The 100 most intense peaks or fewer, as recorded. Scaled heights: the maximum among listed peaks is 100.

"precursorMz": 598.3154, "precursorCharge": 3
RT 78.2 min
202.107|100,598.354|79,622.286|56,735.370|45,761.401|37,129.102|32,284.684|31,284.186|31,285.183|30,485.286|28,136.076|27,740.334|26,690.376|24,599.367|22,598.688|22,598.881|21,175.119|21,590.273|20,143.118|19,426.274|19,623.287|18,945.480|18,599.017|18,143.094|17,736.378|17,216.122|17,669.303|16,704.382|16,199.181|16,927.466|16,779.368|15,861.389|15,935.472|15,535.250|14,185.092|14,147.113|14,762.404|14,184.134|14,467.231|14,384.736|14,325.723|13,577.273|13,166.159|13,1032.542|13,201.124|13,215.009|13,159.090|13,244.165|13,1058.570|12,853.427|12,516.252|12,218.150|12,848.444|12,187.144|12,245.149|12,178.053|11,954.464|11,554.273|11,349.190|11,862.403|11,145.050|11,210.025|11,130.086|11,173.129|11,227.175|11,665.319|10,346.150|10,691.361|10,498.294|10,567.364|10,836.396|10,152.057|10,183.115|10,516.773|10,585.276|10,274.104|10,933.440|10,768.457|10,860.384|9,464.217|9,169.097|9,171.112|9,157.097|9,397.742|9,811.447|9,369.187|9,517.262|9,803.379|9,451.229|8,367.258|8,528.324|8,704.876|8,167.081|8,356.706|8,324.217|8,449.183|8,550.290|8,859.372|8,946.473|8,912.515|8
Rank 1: KDFWIAPSILSADMAK (confidence 99%)
Modified residues: none; Molecular formula: C83H129N19O23S; Precursor mass error: +0.8 ppm; Matched intensity: 27%; Bond coverage: 10 of 15; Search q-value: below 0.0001; Protein match: Ribulose-phosphate 3-epimerase (RPE, D8LBH8); Protein positions: 49-64; Species: Ectocarpus siliculosus; Measured neutral mass: 1791.924 Da; Residues the ladder does not order: K1-W4, I5-A6, P7-S8
Peak identities: 622.286 y6+, 735.370 y7+, 761.401 b6+, 129.102 y1-H2O+, 623.287 y6+ 13C, 945.480 b8+, 736.378 y7+ 13C, 927.466 b8-H2O+, 535.250 y5+, 147.113 y1+, 762.404 b6+ 13C, 577.273 b4+, 1032.542 y10+, 201.124 y2-NH3+, 159.090 W immonium, 1058.570 b9+, 218.150 y2+, 848.444 y8+, 349.190 y3+, 130.086 y1-NH3+, 498.294 internal PSILS, 516.773 y10++, 274.104 internal SAD, 464.217 y4+, 449.183 internal DFW

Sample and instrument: Sample: Ectocarpus siliculosus. Conditions of this sample: strain: Ec32; material: histones from isolated nuclei; extract: acid-extracted histones, SDS-PAGE gel band, protease digest. Protein cleavage by trypsin. For these measurements the instrument was Q Exactive HF-X and fragmentation was done by HCD.